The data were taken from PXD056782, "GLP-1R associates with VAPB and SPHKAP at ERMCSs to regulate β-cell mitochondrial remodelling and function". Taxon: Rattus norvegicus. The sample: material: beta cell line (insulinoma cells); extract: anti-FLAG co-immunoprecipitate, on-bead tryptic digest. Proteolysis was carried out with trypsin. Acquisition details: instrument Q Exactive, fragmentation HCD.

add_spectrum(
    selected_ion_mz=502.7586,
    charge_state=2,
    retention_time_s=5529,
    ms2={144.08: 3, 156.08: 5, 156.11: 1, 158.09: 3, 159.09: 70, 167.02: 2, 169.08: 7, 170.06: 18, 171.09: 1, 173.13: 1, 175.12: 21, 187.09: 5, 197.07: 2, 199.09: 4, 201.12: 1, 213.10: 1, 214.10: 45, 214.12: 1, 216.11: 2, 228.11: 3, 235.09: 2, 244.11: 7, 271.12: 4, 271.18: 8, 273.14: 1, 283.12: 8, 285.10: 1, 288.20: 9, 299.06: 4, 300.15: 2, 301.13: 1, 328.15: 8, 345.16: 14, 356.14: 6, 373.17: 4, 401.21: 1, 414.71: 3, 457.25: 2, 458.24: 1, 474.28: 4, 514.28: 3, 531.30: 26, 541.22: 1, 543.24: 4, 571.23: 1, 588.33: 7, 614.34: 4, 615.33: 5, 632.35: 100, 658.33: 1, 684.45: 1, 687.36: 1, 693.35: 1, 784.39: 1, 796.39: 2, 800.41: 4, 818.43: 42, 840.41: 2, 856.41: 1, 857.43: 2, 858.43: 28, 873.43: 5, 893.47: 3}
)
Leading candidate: WWTGWIR
P(correct): 99%
Mods: none
Calculated monoisotopic mass: 1003.5028 Da
Mass error: -0.2 ppm
Intensity explained: 60%
Cleavages seen: 6 of 6
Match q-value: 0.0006
Organism: Rattus norvegicus
Precursor neutral mass: 1003.503 Da
Stretches of unproven order: none
Ion assignments: 175.12 is y1+, 288.20 is y2+, 474.28 is y3+, 531.30 is y4+, 632.35 is y5+, 818.43 is y6+, 373.17 is b2+, 158.09 is y1-NH3+, 271.18 is y2-NH3+, 457.25 is y3-NH3+, 514.28 is y4-NH3+, 614.34 is y5-H2O+, 615.33 is y5-NH3+, 800.41 is y6-H2O+, 401.21 is y6-NH3++, 216.11 is int. GW-CO, 244.11 is int. GW, 458.24 is int. TGWI, 159.09 is imm. W